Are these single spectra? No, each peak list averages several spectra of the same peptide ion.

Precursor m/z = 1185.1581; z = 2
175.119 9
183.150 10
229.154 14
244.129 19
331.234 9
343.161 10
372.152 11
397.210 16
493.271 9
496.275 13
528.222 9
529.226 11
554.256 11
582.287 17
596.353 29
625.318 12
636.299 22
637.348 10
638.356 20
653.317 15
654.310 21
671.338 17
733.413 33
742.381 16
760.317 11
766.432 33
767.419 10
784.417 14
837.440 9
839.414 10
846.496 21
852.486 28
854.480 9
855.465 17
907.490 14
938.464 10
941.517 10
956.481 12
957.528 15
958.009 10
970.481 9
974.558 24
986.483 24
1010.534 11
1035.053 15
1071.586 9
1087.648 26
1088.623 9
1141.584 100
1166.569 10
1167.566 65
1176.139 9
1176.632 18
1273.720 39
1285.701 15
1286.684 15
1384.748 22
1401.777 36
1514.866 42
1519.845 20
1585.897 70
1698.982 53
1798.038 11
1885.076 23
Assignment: IDNAASVIALQWLQLHHQALK, probability 0.99
PTMs: none
Elemental formula: C108H173N31O29
Bond coverage: 14 of 20
Protein's organism: Escherichia coli
Residues the ladder does not order: I1-N3, H17-Q18, A19-K21
Annotation:
m/z 1585.897: y13
m/z 1698.982: y14
m/z 1514.866: y12
m/z 1273.720: y10
m/z 1401.777: y11
m/z 733.413: y6
m/z 596.353: y5
m/z 1087.648: y9
m/z 974.558: y8
m/z 1885.076: y16
m/z 1384.748: y11-NH3
m/z 846.496: y7
m/z 654.310: b7-NH3
m/z 1176.632: prec-NH3++
m/z 855.465: b9
m/z 671.338: b7
m/z 957.528: y8-NH3
m/z 653.317: b7-H2O
m/z 784.417: b8
m/z 554.256: b6-H2O
m/z 1798.038: y15
m/z 372.152: internal DNAA
m/z 343.161: b3
m/z 331.234: y3
m/z 1176.139: prec-H2O++
m/z 837.440: b9-H2O

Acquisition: The specimen is from Escherichia coli. Fragmented using HCD.